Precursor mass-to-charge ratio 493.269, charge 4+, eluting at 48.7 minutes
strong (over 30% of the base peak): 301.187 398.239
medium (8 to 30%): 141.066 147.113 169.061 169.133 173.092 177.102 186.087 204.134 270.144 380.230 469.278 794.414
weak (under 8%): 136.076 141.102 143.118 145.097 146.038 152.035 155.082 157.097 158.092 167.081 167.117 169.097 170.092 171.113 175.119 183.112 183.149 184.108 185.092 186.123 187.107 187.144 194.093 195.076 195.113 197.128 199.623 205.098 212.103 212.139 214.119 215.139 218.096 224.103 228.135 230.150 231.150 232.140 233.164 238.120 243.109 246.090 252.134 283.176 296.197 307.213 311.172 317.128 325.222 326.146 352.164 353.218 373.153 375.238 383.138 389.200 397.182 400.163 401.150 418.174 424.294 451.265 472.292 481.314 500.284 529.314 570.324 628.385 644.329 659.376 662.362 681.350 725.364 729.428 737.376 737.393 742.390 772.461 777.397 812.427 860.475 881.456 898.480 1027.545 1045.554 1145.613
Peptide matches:
1) ANMTKPVVGFIGGQTAPPGK 0.99
Mods: none
Formula: C88H144N24O25S
Bond coverage: 13 of 19
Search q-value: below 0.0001
Species: Priestia megaterium
Order not fixed by the main ion series: A1-N2, K5-V7, V8-G9, G12-Q14
Marked peaks: y1 (147.113); y2 (204.134); y3 (301.187); y4 (398.239); y4++ (199.623); y5 (469.278); y6 (570.324); y9 (812.427); b2 (186.087); b3 (317.128); b4 (418.174); b7 (742.390); b9 (898.480); b10 (1045.554); y2-H2O (186.123); y2-NH3 (187.107); y3-H2O (283.176); y4-H2O (380.230); y7-NH3 (681.350); y8-H2O (737.393); y9-H2O (794.414); b2-NH3 (169.061); b4-H2O (400.163); b4-NH3 (401.150); b7-NH3 (725.364); b9-NH3 (881.456); b10-H2O (1027.545); a2 (158.092); int. AP-CO (141.102); int. IG-CO (143.118); int. TA-CO (145.097); int. PG (155.082); int. VG (157.097); int. PP-CO (167.117); int. AP (169.097); int. PV-CO (169.133); int. IG (171.113); int. TA (173.092); int. GF-CO (177.102); int. PP (195.113); int. PV (197.128); int. GF (205.098); int. TK-H2O (212.139); int. NM-CO (218.096); int. IGG (228.135); int. TK (230.150); int. GGQ (243.109); int. NM (246.090); int. PPG (252.134); int. TAP (270.144); int. PVV (296.197); int. KPV (325.222); int. PVVG (353.218); int. KPVV (424.294); int. PVVGF (500.284)

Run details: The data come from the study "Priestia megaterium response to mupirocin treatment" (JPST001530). Biological source: Priestia megaterium NBRC 15308 = ATCC 14581. The sample: strain: NBRC 15308 (ATCC 14581). Cleaved with trypsin. Spectra from Q Exactive.